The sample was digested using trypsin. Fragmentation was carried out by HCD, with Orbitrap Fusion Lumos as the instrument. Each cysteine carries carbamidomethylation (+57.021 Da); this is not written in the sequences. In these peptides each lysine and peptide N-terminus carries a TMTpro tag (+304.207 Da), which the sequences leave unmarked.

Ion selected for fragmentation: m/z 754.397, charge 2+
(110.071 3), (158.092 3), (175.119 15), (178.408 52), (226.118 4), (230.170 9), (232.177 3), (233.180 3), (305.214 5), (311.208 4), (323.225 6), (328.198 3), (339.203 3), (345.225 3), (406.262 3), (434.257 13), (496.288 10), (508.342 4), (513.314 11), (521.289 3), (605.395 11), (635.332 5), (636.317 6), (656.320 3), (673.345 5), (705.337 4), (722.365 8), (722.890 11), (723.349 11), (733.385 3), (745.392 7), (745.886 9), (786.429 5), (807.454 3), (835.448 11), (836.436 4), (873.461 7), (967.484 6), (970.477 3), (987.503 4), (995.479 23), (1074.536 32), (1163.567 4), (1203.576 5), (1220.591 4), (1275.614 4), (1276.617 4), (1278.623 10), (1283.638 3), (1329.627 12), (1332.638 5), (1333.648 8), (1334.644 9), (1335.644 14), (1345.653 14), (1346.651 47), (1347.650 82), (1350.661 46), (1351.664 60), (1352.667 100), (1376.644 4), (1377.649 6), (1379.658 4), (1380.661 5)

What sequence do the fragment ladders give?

For precursor m/z 754.397 and charge 2+: neutral mass 1506.779 Da.

Here is the y series, read from the C-terminus and starting from water plus a proton (19.018):
y1 175.119: +156.101 = R
y3 345.225: +170.106 = a gap consistent with A + V, or G + L/I
y5 513.314: +168.089 = a gap consistent with A + P
y6 673.345: +160.031 = C(+57.02)
y7 786.429: +113.084 = L/I
y8 873.461: +87.032 = S
y9 987.503: +114.042 = N
y10 1074.536: +87.033 = S
Remainder from the last y ion to MH+: 433.25 = E with the terminal +304.21

From a start of one proton (1.007), the b ions read from the N-terminal end:
b1 434.257: +433.250 = E with the terminal +304.21
b2 521.289: +87.032 = S
b3 635.332: +114.043 = N
b4 722.365: +87.033 = S
b5 835.448: +113.083 = L/I
b6 995.479: +160.031 = C(+57.02)
b8 1163.567: +168.088 = a gap consistent with A + P
b9 1220.591: +57.024 = G
Last b -> MH+ - H2O (whole peptide): 269.19 = a gap consistent with L/I + R

The complement of y 175.119 lies 113.08 from b 1220.591: L/I

These singly charged ions give only part of the sequence: ESNSLC(168.088 Da)GLR. L = Leu or Ile.

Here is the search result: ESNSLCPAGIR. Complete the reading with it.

PA accounts for the 168.088 gap (calc. 168.090).
Calculated mass 1506.779 Da; observed 1506.779 Da.

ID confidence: confident
Ions assigned: y1-NH3 (158.092), y1 (175.119), int. PAG (226.118), whole tag (305.214), y3-NH3 (328.198), int. PAGI (339.203), y3 (345.225), a1 (406.262), b1 (434.257), y5-NH3 (496.288), y5 (513.314), b2 (521.289), b3 (635.332), y6-NH3 (656.320), y6 (673.345), b4-NH3 (705.337), b4 (722.365), parent-H2O²⁺ (745.392), parent-NH3²⁺ (745.886), y7 (786.429), a5 (807.454), b5 (835.448), y8 (873.461), a6 (967.484), y9-NH3 (970.477), y9 (987.503), b6 (995.479), y10 (1074.536), b8 (1163.567), b9 (1220.591)